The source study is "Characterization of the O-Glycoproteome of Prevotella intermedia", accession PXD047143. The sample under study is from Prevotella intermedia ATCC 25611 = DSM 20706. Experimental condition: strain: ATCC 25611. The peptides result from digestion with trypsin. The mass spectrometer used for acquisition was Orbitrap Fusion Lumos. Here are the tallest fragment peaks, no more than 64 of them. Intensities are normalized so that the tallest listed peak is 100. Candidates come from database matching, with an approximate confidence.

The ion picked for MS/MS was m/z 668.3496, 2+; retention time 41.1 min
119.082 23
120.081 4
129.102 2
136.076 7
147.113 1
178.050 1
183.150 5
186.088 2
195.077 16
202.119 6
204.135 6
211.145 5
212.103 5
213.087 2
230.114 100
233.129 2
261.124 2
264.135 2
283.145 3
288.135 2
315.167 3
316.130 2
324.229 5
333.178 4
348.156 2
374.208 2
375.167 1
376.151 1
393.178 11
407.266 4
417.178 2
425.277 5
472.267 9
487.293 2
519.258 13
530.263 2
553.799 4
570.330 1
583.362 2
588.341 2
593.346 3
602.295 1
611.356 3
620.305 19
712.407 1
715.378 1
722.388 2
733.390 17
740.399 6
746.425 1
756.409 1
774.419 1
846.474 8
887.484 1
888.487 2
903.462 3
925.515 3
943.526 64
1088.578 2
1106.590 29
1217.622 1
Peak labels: {"147.11": "y1 +K", "204.14": "y2 +G", "333.18": "y3 +E", "519.26": "y4 +W", "620.31": "y5 +T", "733.39": "y6 +L", "846.47": "y7 +I", "943.53": "y8 +P", "472.27": "y8^2", "1106.59": "y9 +Y", "553.80": "y9^2", "230.11": "b2 +TQ", "393.18": "b3 +Y", "129.10": "y1-18", "315.17": "y3-18", "602.30": "y5-18", "715.38": "y6-18", "925.52": "y8-18", "1088.58": "y9-18", "1217.62": "y10-17", "212.10": "b2-18", "213.09": "b2-17", "375.17": "b3-18", "376.15": "b3-17", "202.12": "a2", "183.15": "internal PI-28", "211.15": "internal PI", "233.13": "internal YP-28", "261.12": "internal YP", "288.14": "internal TW", "316.13": "internal WE", "324.23": "internal PIL", "374.21": "internal YPI", "417.18": "internal TWE", "425.28": "internal PILT", "487.29": "internal YPIL", "530.26": "internal LTWE", "611.36": "internal PILTW", "740.40": "internal PILTWE", "136.08": "Y immonium"}
Proposed peptide: TQYPILTWEGK (almost certain, 99%)
Mods: none
Mass error: -1.8 ppm
Share of listed intensity explained: 82%
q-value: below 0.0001
Precursor neutral mass: 1334.685 Da